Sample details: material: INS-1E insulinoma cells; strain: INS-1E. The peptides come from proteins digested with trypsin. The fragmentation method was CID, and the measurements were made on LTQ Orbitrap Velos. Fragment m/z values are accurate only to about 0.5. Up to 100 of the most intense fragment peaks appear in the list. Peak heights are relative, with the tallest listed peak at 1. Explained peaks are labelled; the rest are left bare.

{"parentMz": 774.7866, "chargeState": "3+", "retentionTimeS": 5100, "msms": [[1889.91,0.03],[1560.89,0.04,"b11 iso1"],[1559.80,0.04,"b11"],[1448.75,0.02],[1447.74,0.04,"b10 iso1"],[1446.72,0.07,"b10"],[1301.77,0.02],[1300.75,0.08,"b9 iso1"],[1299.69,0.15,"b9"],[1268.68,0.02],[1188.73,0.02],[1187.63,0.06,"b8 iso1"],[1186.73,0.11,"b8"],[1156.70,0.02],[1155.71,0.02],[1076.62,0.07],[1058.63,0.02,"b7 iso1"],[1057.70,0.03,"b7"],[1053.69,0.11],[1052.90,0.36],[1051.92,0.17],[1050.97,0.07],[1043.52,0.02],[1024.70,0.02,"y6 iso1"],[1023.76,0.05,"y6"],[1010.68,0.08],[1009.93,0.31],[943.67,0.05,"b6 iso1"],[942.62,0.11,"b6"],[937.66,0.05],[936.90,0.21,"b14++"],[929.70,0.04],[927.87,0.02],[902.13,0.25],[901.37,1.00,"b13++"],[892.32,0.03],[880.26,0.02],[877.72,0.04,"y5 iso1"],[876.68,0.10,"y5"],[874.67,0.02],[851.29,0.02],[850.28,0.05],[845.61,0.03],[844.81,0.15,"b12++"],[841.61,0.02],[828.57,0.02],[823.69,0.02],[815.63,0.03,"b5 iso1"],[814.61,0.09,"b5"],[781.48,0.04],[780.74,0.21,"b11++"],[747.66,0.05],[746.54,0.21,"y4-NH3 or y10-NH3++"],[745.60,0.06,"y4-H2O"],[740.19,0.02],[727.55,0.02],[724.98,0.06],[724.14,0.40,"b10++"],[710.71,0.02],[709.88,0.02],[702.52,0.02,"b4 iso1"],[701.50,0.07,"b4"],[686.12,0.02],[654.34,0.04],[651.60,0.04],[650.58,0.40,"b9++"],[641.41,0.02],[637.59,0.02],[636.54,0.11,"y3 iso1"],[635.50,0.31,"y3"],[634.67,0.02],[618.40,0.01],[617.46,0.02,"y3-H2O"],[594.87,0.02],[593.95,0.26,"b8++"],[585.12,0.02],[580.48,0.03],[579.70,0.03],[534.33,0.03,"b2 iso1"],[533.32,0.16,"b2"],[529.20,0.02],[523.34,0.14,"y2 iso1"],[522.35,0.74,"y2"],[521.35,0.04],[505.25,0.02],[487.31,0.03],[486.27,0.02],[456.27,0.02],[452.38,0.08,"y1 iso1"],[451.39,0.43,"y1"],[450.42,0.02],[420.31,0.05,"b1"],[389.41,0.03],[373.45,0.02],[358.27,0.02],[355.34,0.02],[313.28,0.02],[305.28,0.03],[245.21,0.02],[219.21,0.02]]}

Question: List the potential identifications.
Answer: [iTRAQ8plex]-DLPALQDELFLQLAK[iTRAQ8plex] - 99%

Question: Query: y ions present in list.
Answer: y1, y2, y3, y5 and y6.

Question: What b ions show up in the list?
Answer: b1, b2, b4, b5, b6, b7, b8, b9, b10, b11, b12, b13 and b14.

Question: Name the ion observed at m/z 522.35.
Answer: That's y2 at m/z 522.35, in other words the last 2 residues (AK), charge 1+.